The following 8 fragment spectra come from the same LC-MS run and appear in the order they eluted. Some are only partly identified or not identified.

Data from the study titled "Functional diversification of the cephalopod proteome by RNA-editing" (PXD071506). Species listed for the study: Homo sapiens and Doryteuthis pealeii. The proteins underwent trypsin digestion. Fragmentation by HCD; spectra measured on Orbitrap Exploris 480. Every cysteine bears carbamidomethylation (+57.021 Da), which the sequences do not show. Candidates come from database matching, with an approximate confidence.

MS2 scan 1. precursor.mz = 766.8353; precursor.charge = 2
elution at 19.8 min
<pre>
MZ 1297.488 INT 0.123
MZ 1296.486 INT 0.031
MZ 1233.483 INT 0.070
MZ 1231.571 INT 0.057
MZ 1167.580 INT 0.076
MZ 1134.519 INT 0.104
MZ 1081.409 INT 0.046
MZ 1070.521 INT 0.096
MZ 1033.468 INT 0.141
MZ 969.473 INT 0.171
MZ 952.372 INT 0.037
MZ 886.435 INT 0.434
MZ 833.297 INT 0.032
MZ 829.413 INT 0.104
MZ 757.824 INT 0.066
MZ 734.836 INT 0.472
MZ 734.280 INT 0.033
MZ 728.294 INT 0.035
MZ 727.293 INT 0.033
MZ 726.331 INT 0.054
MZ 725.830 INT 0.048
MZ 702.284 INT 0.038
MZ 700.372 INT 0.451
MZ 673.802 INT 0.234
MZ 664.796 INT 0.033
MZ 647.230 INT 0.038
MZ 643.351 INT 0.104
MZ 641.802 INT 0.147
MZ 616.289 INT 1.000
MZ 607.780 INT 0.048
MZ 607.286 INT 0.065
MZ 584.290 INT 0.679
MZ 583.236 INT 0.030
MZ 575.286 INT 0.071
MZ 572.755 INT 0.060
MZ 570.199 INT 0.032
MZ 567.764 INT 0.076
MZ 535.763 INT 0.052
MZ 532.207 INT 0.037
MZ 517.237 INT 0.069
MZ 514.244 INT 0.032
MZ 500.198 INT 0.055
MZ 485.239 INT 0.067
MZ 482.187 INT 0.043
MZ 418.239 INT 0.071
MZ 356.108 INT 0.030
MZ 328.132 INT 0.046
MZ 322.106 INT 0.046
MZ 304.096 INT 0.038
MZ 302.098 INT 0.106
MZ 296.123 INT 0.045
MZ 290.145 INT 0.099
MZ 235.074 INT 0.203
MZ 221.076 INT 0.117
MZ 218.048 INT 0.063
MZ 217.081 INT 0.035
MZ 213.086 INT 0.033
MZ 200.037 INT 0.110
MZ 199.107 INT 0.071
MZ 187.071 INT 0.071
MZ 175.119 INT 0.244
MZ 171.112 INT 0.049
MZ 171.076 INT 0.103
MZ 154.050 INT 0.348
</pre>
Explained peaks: 171.11 = PT-CO internal; 175.12 = y1+; 187.07 = b2+; 199.11 = PT internal; 213.09 = DP internal; 290.15 = y2+; 302.10 = b3+; 418.24 = y3+; 482.19 = b5-H2O+; 485.24 = y9-CH4SO++; 500.20 = b5+; 517.24 = y9++; 532.21 = PTM[Oxidation]GE internal; 535.76 = y10-CH4SO++; 567.76 = y10++; 583.24 = b6-CH4SO+; 584.29 = y11-CH4SO++; 607.29 = y11-H2O++; 607.78 = y11-NH3++; 616.29 = y11++; 641.80 = y12-CH4SO++; 643.35 = y5+; 647.23 = b6+; 664.80 = y12-H2O++; 673.80 = y12++; 700.37 = y6+; 734.84 = p-CH4SO++; 757.82 = p-H2O++; 829.41 = y7+; 833.30 = b8+; 886.44 = y8+; 969.47 = y9-CH4SO+; 1033.47 = y9+; 1070.52 = y10-CH4SO+; 1134.52 = y10+; 1167.58 = y11-CH4SO+; 1231.57 = y11+
Candidate: ADDPTM[Oxidation]GEGPQKDR
ID confidence: 99%
Close rivals: -
Share of listed intensity explained: 75%
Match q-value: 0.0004

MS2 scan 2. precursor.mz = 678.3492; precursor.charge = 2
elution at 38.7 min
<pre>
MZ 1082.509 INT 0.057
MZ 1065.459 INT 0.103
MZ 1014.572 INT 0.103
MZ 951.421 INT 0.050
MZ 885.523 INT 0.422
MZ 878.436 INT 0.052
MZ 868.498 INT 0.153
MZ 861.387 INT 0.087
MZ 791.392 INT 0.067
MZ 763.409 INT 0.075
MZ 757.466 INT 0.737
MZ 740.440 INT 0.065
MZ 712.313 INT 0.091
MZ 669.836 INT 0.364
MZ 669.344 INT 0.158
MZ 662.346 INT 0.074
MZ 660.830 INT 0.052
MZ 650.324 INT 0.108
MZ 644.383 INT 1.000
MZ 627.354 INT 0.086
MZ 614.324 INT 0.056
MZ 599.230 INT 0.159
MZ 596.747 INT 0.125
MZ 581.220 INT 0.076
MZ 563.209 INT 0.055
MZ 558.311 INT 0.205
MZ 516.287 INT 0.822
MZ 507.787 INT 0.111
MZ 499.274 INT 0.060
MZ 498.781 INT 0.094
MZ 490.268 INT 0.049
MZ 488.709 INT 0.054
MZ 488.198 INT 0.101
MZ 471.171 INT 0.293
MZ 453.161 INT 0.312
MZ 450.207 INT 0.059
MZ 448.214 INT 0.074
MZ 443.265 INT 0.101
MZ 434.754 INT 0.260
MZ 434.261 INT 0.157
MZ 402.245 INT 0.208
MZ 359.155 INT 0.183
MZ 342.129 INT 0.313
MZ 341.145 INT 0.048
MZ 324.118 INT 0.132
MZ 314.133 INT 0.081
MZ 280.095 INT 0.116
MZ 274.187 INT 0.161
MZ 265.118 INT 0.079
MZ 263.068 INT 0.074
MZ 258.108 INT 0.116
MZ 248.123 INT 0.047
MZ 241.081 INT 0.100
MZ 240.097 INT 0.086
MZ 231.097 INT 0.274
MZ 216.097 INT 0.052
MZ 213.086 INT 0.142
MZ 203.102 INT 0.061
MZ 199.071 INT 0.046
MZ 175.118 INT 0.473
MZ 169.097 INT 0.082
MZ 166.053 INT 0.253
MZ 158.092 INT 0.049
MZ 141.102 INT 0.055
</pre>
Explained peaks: 158.09 = y1-NH3+; 175.12 = y1+; 203.10 = ET-CO internal; 213.09 = a2+; 231.10 = ET internal; 240.10 = EQ-H2O internal; 241.08 = b2+; 258.11 = EQ internal; 274.19 = y2+; 314.13 = a3+; 324.12 = b3-H2O+; 341.15 = TEQ-H2O internal; 342.13 = b3+; 359.16 = TEQ internal; 402.25 = y3+; 434.75 = y7-NH3++; 443.27 = y7++; 453.16 = b4-H2O+; 471.17 = b4+; 488.20 = ETEQ internal; 498.78 = y8-H2O++; 499.27 = y8-NH3++; 507.79 = y8++; 516.29 = y4+; 558.31 = y9++; 581.22 = b5-H2O+; 599.23 = b5+; 614.32 = y10-NH3++; 627.35 = y5-NH3+; 644.38 = y5+; 669.34 = p-H2O++; 669.84 = p-NH3++; 712.31 = b6+; 740.44 = y6-NH3+; 757.47 = y6+; 868.50 = y7-NH3+; 885.52 = y7+; 1014.57 = y8+; 1082.51 = b9+
Candidate: [Gln->pyro-Glu]-QETEQLKNQVR
ID confidence: 99%
Close rivals: -
Share of listed intensity explained: 80%
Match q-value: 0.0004
Looks chimeric with: YENCETISGER, charge 2, m/z 679.29; its peaks: 448.21 = y4+; 662.35 = y6+; 791.39 = y7+; 951.42 = y8+; 1065.46 = y9+

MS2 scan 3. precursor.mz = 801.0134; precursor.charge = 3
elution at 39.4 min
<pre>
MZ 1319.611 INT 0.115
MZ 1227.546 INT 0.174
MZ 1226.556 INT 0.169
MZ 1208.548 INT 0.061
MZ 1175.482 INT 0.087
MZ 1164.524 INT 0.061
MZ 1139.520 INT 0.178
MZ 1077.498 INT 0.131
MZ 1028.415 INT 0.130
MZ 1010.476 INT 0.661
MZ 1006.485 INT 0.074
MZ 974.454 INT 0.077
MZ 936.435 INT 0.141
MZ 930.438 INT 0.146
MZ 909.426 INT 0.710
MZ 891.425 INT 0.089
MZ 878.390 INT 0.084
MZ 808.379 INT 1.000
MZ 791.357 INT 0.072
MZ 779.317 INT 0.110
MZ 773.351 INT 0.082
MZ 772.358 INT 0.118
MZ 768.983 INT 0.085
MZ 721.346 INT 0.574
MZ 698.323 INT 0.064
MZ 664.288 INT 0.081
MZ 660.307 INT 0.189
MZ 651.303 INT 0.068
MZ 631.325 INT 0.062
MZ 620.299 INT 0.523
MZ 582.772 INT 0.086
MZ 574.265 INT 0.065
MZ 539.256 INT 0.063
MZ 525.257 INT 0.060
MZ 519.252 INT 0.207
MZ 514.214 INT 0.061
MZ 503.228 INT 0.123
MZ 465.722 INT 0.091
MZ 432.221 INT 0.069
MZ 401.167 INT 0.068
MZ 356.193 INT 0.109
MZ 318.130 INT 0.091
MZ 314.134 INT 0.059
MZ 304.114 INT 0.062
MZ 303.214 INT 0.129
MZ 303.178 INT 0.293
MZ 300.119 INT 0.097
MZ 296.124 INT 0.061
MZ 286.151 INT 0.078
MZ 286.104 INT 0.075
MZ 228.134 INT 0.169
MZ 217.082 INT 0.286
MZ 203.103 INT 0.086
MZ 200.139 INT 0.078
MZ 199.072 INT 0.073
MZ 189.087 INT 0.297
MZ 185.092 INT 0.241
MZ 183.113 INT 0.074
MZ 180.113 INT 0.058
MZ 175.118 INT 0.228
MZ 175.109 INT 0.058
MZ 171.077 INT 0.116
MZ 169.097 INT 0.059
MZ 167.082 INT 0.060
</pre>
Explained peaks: 171.08 = TS-H2O internal; 175.11 = TT-CO internal; 175.12 = y1+; 185.09 = TT-H2O internal; 189.09 = TS internal; 199.07 = SE-H2O internal; 200.14 = a2+; 203.10 = TT internal; 217.08 = SE internal; 228.13 = b2+; 286.15 = y2-NH3+; 300.12 = SET-H2O internal; 303.18 = y2+; 318.13 = SET internal; 356.19 = b3+; 432.22 = y3+; 465.72 = b8-H3PO4++; 503.23 = b4+; 519.25 = y4+; 539.26 = b9-H3PO4++; 582.77 = b10-H3PO4++; 620.30 = y5+; 631.33 = b5+; 721.35 = y6+; 791.36 = y7-NH3+; 808.38 = y7+; 891.43 = y8-H2O+; 909.43 = y8+; 930.44 = b8-H3PO4+; 1010.48 = y9+; 1028.42 = b8+; 1077.50 = b9-H3PO4+; 1139.52 = y10+; 1175.48 = b9+; 1208.55 = y11-H2O+; 1226.56 = y11+
Candidate: LNQM[Oxidation]KS[Phospho]TEFSETTSTTSEQR
ID confidence: 70%
Close rivals: LNQM[Oxidation]KST[Phospho]EFSETTSTTSEQR, probability 25%
Same sequence; the site is what is uncertain.

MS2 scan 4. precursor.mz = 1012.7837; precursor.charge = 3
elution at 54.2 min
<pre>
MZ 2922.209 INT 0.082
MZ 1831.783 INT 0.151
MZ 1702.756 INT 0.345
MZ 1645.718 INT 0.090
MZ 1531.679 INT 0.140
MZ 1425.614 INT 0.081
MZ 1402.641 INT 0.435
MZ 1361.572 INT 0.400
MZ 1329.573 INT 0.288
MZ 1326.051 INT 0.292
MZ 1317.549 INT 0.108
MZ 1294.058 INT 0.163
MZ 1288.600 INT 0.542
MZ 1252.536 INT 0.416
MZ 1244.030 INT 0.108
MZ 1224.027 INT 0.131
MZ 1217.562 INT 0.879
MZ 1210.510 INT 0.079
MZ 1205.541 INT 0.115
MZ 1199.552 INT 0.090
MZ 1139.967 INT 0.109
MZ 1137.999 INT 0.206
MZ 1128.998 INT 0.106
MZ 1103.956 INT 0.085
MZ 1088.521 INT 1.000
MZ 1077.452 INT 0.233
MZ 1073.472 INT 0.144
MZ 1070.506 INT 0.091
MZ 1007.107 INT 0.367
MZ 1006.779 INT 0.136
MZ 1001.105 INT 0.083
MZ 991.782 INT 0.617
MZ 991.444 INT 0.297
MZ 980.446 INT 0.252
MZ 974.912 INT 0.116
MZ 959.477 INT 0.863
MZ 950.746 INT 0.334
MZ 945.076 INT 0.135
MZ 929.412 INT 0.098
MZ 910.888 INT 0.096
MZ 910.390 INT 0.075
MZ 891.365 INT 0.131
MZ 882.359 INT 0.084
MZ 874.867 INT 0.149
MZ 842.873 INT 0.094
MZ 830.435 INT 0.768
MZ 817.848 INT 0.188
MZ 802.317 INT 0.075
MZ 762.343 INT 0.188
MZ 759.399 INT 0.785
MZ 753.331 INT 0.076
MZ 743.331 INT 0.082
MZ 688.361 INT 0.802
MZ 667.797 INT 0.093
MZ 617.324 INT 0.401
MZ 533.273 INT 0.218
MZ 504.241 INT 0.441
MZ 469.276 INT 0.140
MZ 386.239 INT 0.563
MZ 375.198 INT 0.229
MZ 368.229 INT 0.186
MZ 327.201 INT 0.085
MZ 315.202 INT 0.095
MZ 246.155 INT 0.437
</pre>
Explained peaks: 246.16 = y2+; 315.20 = b3+; 327.20 = AAAI internal; 368.23 = b4-H2O+; 375.20 = y3+; 386.24 = b4+; 469.28 = b5-CH4SO+; 504.24 = y4+; 533.27 = b5+; 617.32 = y5+; 667.80 = b13++; 688.36 = y6+; 753.33 = b15++; 759.40 = y7+; 762.34 = b8+; 817.85 = b16++; 830.44 = y8+; 842.87 = y16-H2O++; 874.87 = b17++; 910.39 = b18++; 910.89 = b18++ isotope; 950.75 = y27+++; 959.48 = y9+; 974.91 = b19++; 980.45 = y18++; 991.44 = p-CH4SO+++; 991.78 = p-CH4SO+++ isotope; 1006.78 = p-H2O+++; 1007.11 = p-NH3+++; 1070.51 = y10-H2O+; 1073.47 = y20++; 1077.45 = b11+; 1088.52 = y10+; 1103.96 = b21++; 1129.00 = y21-H2O++; 1138.00 = y21++; 1199.55 = y11-H2O+; 1205.54 = b12+; 1210.51 = b24++; 1217.56 = y11+; 1224.03 = y23++; 1244.03 = y24-NH3++; 1252.54 = y24++; 1288.60 = y12+; 1294.06 = y25-CH4SO++; 1317.55 = b13-NH3+; 1326.05 = y25++; 1329.57 = y26-CH4SO++; 1361.57 = y26++; 1402.64 = y13+; 1425.61 = y27++; 1531.68 = y14+; 1645.72 = y15+; 1702.76 = y16+; 1831.78 = y17+
Candidate: SVKAM[Oxidation]GGDEGEKEGNENAEEEAAAIEEAR
ID confidence: 99%
Close rivals: -
Share of listed intensity explained: 95%
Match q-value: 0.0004

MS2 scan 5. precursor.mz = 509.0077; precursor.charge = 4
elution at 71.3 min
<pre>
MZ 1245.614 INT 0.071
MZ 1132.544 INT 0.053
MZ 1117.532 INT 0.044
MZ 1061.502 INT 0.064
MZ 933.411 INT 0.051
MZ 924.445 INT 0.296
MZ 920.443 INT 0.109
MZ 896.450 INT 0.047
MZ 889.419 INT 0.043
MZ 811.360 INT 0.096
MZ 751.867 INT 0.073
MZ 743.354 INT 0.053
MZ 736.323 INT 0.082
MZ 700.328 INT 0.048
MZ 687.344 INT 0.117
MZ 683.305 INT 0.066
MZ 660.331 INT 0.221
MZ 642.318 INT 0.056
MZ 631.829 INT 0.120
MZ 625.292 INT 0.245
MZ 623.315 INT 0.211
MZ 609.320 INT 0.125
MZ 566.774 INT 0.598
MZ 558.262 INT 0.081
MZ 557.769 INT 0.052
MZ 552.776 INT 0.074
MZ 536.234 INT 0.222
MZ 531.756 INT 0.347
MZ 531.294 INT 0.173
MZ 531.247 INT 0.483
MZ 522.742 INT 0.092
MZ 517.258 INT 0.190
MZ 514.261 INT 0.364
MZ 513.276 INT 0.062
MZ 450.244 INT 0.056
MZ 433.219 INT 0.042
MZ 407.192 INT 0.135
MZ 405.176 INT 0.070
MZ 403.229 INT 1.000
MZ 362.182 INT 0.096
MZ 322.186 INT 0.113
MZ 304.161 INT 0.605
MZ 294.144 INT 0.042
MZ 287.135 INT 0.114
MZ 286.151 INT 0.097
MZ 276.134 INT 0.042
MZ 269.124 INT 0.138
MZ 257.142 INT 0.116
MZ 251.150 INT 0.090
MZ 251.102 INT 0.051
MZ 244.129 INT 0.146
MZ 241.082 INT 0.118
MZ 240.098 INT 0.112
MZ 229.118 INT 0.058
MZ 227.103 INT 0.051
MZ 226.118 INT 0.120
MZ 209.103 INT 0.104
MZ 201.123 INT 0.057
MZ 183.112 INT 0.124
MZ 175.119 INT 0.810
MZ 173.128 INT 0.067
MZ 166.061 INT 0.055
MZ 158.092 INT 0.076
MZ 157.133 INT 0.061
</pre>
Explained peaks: 158.09 = y1-NH3+; 175.12 = y1+; 201.12 = VE-CO internal; 209.10 = HA internal; 226.12 = b2-H2O+; 227.10 = b2-NH3+; 229.12 = VE internal; 244.13 = b2+; 251.15 = IH internal; 257.14 = y4-H2O++; 276.13 = FQ internal; 286.15 = y2-H2O+; 287.14 = y2-NH3+; 304.16 = y2+; 322.19 = IHA internal; 403.23 = y3+; 405.18 = EFQ internal; 407.19 = b3+; 450.24 = QIHA internal; 513.28 = y4-H2O+; 514.26 = y4-NH3+; 522.74 = b8-NH3++; 536.23 = b4+; 557.77 = b9-H2O++; 558.26 = b9-NH3++; 566.77 = b9++; 623.32 = b10++; 642.32 = y5-H2O+; 660.33 = y5+; 683.31 = b5+; 687.34 = b11++; 743.35 = b12-NH3++; 751.87 = b12++; 811.36 = b6+; 896.45 = a7+; 924.45 = b7+; 1061.50 = b8+; 1132.54 = b9+; 1245.61 = b10+
Candidate: KDYEFQIHALQEQVER
ID confidence: 99%
Close rivals: -
Share of listed intensity explained: 69%
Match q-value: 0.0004

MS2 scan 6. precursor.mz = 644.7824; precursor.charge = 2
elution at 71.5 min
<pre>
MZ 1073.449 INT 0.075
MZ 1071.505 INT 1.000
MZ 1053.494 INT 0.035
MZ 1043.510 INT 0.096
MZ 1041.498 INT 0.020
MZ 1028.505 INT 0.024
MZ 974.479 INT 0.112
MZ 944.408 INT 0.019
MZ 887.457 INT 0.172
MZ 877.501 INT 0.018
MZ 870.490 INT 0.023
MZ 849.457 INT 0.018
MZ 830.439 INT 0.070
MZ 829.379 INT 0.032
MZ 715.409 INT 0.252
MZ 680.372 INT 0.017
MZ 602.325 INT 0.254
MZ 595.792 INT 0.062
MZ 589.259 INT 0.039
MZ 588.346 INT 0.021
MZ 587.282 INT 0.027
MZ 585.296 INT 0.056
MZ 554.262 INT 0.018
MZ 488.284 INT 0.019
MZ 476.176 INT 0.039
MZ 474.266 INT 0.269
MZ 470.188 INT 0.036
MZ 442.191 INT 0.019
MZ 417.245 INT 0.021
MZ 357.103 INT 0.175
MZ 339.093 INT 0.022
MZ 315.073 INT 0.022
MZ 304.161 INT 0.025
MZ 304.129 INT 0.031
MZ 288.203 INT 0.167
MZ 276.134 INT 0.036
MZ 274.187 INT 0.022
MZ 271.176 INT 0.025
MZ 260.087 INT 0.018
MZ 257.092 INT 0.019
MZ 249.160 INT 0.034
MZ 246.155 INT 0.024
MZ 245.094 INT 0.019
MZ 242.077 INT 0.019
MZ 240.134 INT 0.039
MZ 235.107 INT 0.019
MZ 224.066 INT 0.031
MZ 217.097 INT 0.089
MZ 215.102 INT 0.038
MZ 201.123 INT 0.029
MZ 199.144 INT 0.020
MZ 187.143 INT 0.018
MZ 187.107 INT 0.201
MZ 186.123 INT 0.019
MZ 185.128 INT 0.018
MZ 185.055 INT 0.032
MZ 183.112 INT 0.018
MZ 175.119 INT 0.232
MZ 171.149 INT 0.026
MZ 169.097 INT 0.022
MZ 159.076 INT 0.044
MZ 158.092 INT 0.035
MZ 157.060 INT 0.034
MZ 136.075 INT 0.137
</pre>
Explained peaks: 158.09 = y1-NH3+; 175.12 = y1+; 217.10 = b2-H3PO4+; 242.08 = SGD-H2O internal; 260.09 = SGD internal; 271.18 = y2-NH3+; 288.20 = y2+; 304.13 = b3-H3PO4+; 315.07 = b2+; 417.25 = y3+; 474.27 = y4+; 476.18 = b5-H3PO4+; 585.30 = y5-NH3+; 589.26 = b6-H3PO4+; 595.79 = p-H3PO4++; 602.33 = y5+; 715.41 = y6+; 830.44 = y7+; 887.46 = y8+; 1043.51 = y10-H3PO4+
Candidate: FS[Phospho]SGDLQGELR
ID confidence: 98%
Close rivals: -
Share of listed intensity explained: 43%
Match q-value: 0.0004

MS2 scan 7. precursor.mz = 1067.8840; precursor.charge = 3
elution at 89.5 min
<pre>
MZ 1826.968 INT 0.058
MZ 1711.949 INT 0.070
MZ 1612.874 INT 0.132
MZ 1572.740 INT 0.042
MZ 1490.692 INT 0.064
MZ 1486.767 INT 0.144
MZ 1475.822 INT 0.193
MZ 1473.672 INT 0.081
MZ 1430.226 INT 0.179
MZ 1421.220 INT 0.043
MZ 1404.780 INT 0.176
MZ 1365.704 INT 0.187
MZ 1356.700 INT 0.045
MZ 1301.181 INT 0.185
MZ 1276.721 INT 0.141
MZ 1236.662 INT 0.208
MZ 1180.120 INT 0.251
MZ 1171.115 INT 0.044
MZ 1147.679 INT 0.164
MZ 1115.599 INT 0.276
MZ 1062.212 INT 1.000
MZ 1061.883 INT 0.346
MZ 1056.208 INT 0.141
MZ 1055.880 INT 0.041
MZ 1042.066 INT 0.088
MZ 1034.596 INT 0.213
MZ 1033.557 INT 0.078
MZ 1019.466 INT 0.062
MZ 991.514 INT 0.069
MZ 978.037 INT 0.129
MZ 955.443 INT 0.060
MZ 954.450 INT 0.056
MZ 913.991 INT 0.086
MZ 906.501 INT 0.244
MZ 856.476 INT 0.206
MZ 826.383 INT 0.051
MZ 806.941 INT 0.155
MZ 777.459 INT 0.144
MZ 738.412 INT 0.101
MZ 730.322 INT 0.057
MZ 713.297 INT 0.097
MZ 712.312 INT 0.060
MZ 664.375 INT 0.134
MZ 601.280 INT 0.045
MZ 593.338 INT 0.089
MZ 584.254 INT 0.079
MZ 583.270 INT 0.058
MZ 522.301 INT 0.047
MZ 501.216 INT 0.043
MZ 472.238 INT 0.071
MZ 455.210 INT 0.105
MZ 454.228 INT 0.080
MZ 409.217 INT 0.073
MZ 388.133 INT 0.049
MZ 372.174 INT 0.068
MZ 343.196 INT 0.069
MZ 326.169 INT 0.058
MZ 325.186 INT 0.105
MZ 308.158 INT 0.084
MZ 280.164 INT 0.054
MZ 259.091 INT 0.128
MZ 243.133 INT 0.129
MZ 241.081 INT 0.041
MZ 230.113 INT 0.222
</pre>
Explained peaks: 230.11 = b2+; 241.08 = EE-H2O internal; 243.13 = LE internal; 259.09 = EE internal; 325.19 = b3-H2O+; 326.17 = b3-NH3+; 343.20 = b3+; 372.17 = LEE internal; 388.13 = EEE internal; 409.22 = y3+; 454.23 = b4-H2O+; 455.21 = b4-NH3+; 472.24 = b4+; 501.22 = LEEE internal; 522.30 = y4+; 583.27 = b5-H2O+; 584.25 = b5-NH3+; 593.34 = y5+; 601.28 = b5+; 664.38 = y6+; 712.31 = b6-H2O+; 713.30 = b6-NH3+; 730.32 = b6+; 738.41 = y13++; 777.46 = y7+; 806.94 = y14++; 826.38 = b7-NH3+; 856.48 = y15++; 906.50 = y8+; 913.99 = y16++; 978.04 = y17++; 991.51 = y25+++; 1019.47 = b17-NH3++; 1033.56 = y18-NH3++; 1034.60 = y9+; 1042.07 = y18++; 1061.88 = p-H2O+++; 1062.21 = p-NH3+++; 1115.60 = y19++; 1147.68 = y10+; 1171.12 = y20-H2O++; 1180.12 = y20++; 1236.66 = y21++; 1276.72 = y11+; 1301.18 = y22++; 1356.70 = y23-H2O++; 1365.70 = y23++; 1404.78 = y12+; 1421.22 = y24-H2O++; 1430.23 = y24++; 1473.67 = b12-NH3+; 1475.82 = y13+; 1486.77 = y25++; 1490.69 = b12+; 1572.74 = b13-NH3+; 1612.87 = y14+; 1711.95 = y15+; 1826.97 = y16+
Candidate: QTLEEELEFQKDVHAQELKELAALAYR
ID confidence: 99%
Close rivals: -
Share of listed intensity explained: 95%
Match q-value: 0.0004

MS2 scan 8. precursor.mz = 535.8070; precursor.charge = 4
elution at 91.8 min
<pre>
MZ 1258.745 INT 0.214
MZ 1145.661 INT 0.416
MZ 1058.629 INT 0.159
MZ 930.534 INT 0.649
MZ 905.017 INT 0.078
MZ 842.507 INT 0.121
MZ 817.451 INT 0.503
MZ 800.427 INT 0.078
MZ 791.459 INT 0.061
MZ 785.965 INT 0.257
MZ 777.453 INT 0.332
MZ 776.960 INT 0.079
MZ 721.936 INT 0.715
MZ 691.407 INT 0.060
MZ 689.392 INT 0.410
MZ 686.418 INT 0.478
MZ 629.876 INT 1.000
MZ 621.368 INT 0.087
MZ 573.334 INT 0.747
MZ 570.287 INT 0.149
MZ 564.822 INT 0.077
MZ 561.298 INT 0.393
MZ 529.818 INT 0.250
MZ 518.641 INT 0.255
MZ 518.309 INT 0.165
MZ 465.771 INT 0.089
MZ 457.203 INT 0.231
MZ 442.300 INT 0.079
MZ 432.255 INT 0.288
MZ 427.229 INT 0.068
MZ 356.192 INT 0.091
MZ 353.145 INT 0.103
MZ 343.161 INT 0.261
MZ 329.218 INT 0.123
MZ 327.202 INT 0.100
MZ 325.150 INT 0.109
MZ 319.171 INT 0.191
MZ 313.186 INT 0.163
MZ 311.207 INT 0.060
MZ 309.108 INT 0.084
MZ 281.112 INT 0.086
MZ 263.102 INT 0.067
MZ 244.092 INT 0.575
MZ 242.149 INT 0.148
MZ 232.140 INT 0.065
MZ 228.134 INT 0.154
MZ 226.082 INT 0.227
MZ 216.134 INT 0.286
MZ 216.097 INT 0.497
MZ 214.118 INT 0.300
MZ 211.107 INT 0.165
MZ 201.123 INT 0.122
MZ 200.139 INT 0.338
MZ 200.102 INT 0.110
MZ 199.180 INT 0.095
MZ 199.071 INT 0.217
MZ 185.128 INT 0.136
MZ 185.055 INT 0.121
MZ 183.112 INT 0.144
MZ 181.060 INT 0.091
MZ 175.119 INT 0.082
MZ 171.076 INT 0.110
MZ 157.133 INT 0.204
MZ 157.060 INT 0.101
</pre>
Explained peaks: 157.13 = AI-CO internal; 175.12 = y1+; 183.11 = IS-H2O internal; 185.13 = AI internal; 200.10 = QA internal; 200.14 = NL-CO internal; 201.12 = IS internal; 214.12 = VN internal; 216.10 = a2+; 216.13 = SK internal; 226.08 = b2-H2O+; 228.13 = NL internal; 232.14 = y2+; 242.15 = LQ internal; 244.09 = b2+; 311.21 = ISK-H2O internal; 313.19 = LQA internal; 319.17 = y3+; 325.15 = b3-H2O+; 327.20 = VNL internal; 329.22 = ISK internal; 343.16 = b3+; 356.19 = NLQ internal; 427.23 = NLQA internal; 432.26 = y4+; 442.30 = IISK internal; 457.20 = b4+; 465.77 = y8++; 529.82 = y9++; 561.30 = y5+; 564.82 = y10-NH3++; 570.29 = b5+; 573.33 = y10++; 621.37 = y11-NH3++; 629.88 = y11++; 686.42 = y12++; 689.39 = y6+; 721.94 = y13++; 776.96 = y14-H2O++; 777.45 = y14-NH3++; 785.97 = y14++; 800.43 = y7-NH3+; 817.45 = y7+; 842.51 = y15++; 930.53 = y8+; 1058.63 = y9+; 1145.66 = y10+; 1258.75 = y11+
Candidate: NEVNLQAIISKLQKELSGR
ID confidence: 99%
Close rivals: -
Share of listed intensity explained: 87%
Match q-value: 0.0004